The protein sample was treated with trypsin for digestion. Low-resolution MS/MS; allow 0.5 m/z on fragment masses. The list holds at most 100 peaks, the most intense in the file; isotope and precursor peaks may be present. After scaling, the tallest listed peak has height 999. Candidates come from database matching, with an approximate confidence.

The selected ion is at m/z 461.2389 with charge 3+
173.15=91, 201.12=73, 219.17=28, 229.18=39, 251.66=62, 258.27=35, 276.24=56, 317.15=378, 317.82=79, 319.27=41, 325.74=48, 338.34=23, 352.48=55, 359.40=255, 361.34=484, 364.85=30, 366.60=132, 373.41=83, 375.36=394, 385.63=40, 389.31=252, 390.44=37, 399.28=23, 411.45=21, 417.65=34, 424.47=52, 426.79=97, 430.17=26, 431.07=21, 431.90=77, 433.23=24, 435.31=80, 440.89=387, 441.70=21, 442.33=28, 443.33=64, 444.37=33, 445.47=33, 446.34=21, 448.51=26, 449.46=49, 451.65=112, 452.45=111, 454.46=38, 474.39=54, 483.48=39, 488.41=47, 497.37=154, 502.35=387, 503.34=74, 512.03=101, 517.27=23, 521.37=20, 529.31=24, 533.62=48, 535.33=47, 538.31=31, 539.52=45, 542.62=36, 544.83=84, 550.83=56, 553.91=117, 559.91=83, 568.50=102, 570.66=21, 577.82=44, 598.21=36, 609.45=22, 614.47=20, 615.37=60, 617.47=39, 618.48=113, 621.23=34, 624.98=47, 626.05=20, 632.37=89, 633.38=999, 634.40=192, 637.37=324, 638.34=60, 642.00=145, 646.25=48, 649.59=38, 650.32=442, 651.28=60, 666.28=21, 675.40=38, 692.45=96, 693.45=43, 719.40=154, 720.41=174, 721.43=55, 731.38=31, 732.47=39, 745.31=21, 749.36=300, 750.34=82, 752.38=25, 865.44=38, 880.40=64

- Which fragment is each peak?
  y2: 276.24
b7^2: 375.36
y3: 389.31
y3 isotope: 390.44
b8^2: 440.89
b9^2: 497.37
y4: 502.35
y4 isotope: 503.34
b5-H2O: 517.27
b5: 535.33
b10-H2O^2: 544.83
b10^2: 553.91
y5-H2O: 615.37
b11^2 or y11-H2O^2: 618.48
y5: 633.38
y5 isotope: 634.40
b6: 650.32
b6 isotope: 651.28
y6: 732.47
b7: 749.36
b7 isotope: 750.34
b8: 880.40

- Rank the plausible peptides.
  KSFGDDVMLLEK (prob. 99%)

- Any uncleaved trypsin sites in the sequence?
  The sequence shows 1: after K1.

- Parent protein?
  Methylcrotonoyl-CoA carboxylase subunit alpha, mitochondrial (CGI_10023847, K1RSA6), residues 978 to 989; it is shared, with other genes numbering 1.

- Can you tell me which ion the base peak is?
  m/z 633.38 is identified as y5, representing the last 5 residues (MLLEK), charge 1+.

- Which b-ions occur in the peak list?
  b5, b6, b7, b8, b9 and b10.